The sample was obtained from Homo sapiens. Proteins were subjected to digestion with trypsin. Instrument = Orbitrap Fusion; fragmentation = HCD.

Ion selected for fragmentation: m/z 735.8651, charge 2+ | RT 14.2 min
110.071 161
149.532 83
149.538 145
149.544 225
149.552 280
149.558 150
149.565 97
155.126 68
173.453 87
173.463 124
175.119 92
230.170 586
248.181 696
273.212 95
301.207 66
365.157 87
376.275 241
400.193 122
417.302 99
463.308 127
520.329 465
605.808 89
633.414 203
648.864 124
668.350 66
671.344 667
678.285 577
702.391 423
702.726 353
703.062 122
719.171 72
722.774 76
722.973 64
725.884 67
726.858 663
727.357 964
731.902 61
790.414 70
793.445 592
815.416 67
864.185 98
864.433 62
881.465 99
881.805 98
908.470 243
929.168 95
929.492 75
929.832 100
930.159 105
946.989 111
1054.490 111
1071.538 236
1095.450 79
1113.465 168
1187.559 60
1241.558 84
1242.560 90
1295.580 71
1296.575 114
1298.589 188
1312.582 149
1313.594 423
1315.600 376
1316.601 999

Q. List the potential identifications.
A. ENRYDC[Carbamidomethyl]LGSK[TMT6plex]
Confidence: very strong, 99%

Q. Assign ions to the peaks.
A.
y1: 376.275
y2: 463.308
y3: 520.329
y4: 633.414
y5: 793.445
y6: 908.470
y7: 1071.538
y9++: 671.344
b3: 400.193
b5: 678.285
b9: 1095.450
y8-NH3++: 605.808
parent-H2O++: 726.858
parent-NH3++: 727.357
cleaved tag: 230.170

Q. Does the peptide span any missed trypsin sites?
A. 1, on the C-terminal side of R3.

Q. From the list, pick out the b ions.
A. b3, b5 and b9.

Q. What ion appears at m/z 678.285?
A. At m/z 678.285: b5, corresponding to the first 5 residues (ENRYD), charge 1+.

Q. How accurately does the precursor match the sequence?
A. The deviation from the calculated m/z of 735.8641 is +1.4 ppm.